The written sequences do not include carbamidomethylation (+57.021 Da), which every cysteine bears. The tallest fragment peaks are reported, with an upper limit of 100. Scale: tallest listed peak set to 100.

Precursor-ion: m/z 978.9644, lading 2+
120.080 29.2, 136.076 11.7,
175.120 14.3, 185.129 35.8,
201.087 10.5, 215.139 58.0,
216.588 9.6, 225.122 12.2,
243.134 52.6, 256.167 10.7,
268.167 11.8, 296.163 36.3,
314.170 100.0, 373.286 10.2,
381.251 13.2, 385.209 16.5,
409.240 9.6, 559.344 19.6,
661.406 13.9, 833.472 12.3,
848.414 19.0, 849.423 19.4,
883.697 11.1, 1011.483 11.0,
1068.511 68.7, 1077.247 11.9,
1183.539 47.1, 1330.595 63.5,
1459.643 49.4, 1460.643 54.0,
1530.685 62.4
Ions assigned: 314.170 b3 | 1068.511 y9 | 1330.595 y11 | 1530.685 y13 | 215.139 a2 | 1460.643 y12 isotope | 243.134 b2 | 1459.643 y12 | 1183.539 y10 | 296.163 b3-18 | 185.129 int LA | 120.080 Imm-F | 559.344 y5 | 849.423 y7 isotope | 848.414 y7 | 385.209 int ALAE | 225.122 b2-18 | 136.076 Imm-Y | 1011.483 y8 | 256.167 int ALA | 201.087 int AE | 373.286 y3 | 409.240 b4-18
Best match: ELALAEFDGYCEGELIK (confident)
Modified residues: only the fixed ones
Formula: C87H133N19O30S
Mass error: -2.2 ppm
Measured neutral mass: 1955.914 Da
Order taken from the database: E1-L2, C11-E12, G13-E14, L15-K17

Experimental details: Source organism: Solanum lycopersicum. For digestion, trypsin was used. The data come from Q Exactive.